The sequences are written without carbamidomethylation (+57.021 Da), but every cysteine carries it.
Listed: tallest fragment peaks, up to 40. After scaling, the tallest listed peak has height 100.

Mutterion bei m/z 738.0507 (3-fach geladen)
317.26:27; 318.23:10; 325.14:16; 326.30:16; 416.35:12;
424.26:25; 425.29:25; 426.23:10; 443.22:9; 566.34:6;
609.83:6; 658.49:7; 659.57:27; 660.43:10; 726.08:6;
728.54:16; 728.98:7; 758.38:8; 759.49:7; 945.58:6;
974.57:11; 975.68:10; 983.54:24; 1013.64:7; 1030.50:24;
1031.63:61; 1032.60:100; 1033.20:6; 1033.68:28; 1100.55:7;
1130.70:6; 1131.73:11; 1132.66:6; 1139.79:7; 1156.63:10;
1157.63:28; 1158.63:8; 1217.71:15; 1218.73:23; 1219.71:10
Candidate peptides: {"FVTAENTHLVSPEAIDLLDK": "good, 90%"}
Formula: C99H158N24O33
Matched intensity: 22%
Precursor neutral mass: 2211.130 Da
Order not shown by the fragments: T3-V10, S11-K20
Matched peaks: 974.57 is y18-H2O++ | 983.54 is y18++ | 1032.60 is y19++ | 1100.55 is y10+

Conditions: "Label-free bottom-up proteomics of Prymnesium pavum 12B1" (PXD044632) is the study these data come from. Species: Prymnesium parvum. Sample details: strain: 12B1; material: lyophilized cell pellet; extract: tryptic peptides (urea/SDS lysate). Proteolysis: trypsin. These are CID spectra acquired on Orbitrap Fusion. Fragment masses are of low resolution, good to about 0.5 m/z.